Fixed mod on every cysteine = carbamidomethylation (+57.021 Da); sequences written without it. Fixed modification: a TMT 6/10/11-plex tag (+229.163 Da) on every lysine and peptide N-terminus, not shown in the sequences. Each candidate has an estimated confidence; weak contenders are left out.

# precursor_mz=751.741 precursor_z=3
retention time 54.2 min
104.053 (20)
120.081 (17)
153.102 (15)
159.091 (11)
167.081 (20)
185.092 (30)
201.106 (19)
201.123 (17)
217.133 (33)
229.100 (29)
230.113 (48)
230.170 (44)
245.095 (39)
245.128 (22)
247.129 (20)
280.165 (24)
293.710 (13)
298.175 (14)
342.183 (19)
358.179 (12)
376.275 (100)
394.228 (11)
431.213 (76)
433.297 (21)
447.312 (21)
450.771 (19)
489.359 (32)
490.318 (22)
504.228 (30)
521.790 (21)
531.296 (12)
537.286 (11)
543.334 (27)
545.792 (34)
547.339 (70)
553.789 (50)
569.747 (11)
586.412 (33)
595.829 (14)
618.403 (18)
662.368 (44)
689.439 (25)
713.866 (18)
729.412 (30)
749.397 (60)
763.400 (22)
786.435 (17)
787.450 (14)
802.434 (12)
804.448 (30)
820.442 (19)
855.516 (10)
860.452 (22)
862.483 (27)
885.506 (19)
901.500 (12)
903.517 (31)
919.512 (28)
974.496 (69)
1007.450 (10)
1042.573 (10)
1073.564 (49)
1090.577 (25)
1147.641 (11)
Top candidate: M(ox)ITAGTVPFPMLSDGGGK
Posterior probability: 75%
Other candidates: MITAGTVPFPM(ox)LSDGGGK, probability 25%
Protein match: Alkyl hydroperoxide reductase C (DQK91_16965, A0A6P1ZCI2) | Taxon: Oceanidesulfovibrio marinus
Peak assignments under the best match:
376.275 y1
433.297 y2
490.318 y3
547.339 y4
749.397 y6
862.483 y7
1090.577 y9
545.792 y9++
662.368 b4
820.442 b6
919.512 b7
802.434 b6-H2O
855.516 b7-CH4SO
901.500 b7-H2O
230.113 int. TAG
280.165 int. TVP-H2O
298.175 int. TVP
342.183 int. PFP
104.053 imm(M)
120.081 imm(F)
230.170 whole tag

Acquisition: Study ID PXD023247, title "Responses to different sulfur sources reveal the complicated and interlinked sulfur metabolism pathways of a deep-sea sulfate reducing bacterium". The sample analysed here came from Oceanidesulfovibrio marinus. The peptides result from digestion with trypsin. Instrument: Q Exactive Plus, HCD.